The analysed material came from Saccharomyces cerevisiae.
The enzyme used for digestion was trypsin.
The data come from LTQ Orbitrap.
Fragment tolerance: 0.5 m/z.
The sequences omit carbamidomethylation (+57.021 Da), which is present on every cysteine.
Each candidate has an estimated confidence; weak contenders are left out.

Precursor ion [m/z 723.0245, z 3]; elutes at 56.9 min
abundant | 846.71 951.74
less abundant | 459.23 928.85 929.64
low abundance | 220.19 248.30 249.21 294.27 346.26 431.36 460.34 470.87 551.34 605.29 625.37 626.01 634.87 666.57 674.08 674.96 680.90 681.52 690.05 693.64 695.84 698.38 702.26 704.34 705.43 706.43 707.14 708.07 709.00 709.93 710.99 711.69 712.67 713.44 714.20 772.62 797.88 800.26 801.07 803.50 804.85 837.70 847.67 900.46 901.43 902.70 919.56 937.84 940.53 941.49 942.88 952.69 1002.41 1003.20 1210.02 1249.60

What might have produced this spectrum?
QHPLPSEEPLVHHDAGEFK
P(correct): 0.99

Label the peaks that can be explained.
951.74 y17(2+)
846.71 y15(2+)
928.85 b17-18(2+) or b17-17(2+)
459.23 b4-17
551.34 y5
249.21 b2-17
634.87 y17(3+)
690.05 y12(2+)
248.30 b2-18
294.27 y2
940.53 y8
901.43 b8-17
470.87 y8(2+)
803.50 y7
460.34 b4-17 iso1
941.49 y8 iso1